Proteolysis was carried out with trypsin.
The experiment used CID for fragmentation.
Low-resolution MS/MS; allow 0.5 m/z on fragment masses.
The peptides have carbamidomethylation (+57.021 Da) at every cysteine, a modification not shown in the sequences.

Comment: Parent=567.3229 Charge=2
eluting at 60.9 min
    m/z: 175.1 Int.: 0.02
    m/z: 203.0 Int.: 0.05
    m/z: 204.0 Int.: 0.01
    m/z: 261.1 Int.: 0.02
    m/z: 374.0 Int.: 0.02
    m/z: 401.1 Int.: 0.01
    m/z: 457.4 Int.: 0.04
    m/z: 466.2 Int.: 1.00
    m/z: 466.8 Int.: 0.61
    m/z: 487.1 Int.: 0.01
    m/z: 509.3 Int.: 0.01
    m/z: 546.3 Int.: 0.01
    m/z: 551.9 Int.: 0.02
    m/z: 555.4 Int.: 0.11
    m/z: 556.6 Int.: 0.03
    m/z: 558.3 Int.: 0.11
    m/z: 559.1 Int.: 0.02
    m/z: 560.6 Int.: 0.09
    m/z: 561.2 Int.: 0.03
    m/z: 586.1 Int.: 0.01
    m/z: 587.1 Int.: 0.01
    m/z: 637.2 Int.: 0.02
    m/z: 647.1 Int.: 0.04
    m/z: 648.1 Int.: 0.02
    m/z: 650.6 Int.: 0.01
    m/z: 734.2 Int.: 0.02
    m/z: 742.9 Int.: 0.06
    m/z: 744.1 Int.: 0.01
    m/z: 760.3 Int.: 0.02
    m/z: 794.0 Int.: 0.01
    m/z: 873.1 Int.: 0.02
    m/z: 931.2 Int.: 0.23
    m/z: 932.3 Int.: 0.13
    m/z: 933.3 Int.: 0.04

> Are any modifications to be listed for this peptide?
No modification to report.

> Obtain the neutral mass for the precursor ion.
The value is 1132.631 Da, the product of (m/z − 1.00728) and 2.

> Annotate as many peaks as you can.
261.1 y2; 487.1 y4; 931.2 y8; 466.2 y8²⁺; 203.0 b2; 647.1 b6; 760.3 b7; 558.3 p-H2O²⁺; 648.1 b6 13C; 932.3 y8 13C

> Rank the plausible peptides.
1. AMPTFVLLNK | 99%